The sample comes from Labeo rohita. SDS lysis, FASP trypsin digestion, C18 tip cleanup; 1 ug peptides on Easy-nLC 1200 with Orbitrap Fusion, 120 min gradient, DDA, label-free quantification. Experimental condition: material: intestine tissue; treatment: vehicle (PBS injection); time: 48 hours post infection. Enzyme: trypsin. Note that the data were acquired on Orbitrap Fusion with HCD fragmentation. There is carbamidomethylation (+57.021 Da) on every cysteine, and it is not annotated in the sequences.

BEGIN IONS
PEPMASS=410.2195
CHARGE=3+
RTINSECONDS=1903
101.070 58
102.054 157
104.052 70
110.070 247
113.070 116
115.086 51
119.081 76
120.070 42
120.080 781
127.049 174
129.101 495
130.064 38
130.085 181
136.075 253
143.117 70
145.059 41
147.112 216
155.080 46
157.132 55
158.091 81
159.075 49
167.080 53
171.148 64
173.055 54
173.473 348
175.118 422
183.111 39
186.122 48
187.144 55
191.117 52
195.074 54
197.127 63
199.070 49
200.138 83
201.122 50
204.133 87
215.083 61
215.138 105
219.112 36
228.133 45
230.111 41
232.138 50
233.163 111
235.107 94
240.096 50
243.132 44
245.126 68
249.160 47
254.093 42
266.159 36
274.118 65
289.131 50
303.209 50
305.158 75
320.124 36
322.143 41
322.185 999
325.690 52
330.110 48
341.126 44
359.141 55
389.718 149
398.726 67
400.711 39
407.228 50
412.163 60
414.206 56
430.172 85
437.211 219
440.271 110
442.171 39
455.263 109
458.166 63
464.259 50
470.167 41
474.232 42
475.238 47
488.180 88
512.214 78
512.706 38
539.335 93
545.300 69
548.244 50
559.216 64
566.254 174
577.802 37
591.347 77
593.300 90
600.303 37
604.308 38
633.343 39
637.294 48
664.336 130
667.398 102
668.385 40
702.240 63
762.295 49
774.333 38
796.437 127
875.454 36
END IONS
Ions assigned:
175.118: y1 +R
303.209: y2 +K
440.271: y3 +H
539.335: y4 +V
667.398: y5 +Q
796.437: y6 +E
398.726: y6++
455.263: y7++ +L
173.055: b2 +GD
320.124: b3 +F
158.091: y1-NH3
325.690: y5-NH3++
389.718: y6-H2O++
577.802: y9-NH3++
145.059: a2
101.070: imm Q
102.054: imm E
110.070: imm H
120.080: imm F
Proposed sequence: GDFLEQVHKR
Assignment confidence: 99%
Share of listed intensity explained: 28%
Bond coverage: 8 of 9
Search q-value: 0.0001
Order taken from the database: G1-D2